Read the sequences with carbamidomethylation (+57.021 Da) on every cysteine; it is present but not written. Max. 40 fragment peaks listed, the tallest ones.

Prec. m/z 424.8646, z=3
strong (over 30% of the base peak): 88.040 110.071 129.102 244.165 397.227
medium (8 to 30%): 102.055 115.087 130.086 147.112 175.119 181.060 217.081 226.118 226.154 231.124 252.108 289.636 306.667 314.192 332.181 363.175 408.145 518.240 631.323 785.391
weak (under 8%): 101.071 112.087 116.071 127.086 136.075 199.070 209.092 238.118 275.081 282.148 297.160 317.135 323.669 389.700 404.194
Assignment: DKHNM(ox)LGGCPK [0.95]
Explained intensity: 57%
Cleavages seen: 5 of 10
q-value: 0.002
Protein match: Glutathione S-transferase class-mu 26 kDa isozyme (P08515)
Protein positions: 77-87
Species: Schistosoma japonicum
Observed mass: 1271.572 Da
Termini: one end was not made by the enzyme
Order not shown by the fragments: D1-M5
Peak labels: 88.040 -> a1, 110.071 -> imm. H, 129.102 -> y1-H2O, 130.086 -> y1-NH3, 147.112 -> y1, 226.118 -> b2-H2O, 226.154 -> y2-H2O, 244.165 -> y2, 252.108 -> int HN, 275.081 -> int GGC, 363.175 -> b3-H2O, 404.194 -> y3, 518.240 -> y5, 631.323 -> y6

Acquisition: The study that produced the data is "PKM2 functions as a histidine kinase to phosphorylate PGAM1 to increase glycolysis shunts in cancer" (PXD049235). Sample species: Homo sapiens. Sample conditions: strain: A549; material: cells; extract: PGAM1 immunoprecipitate, in-gel digest. The protein sample was treated with trypsin for digestion. Measured on Q Exactive HF (HCD).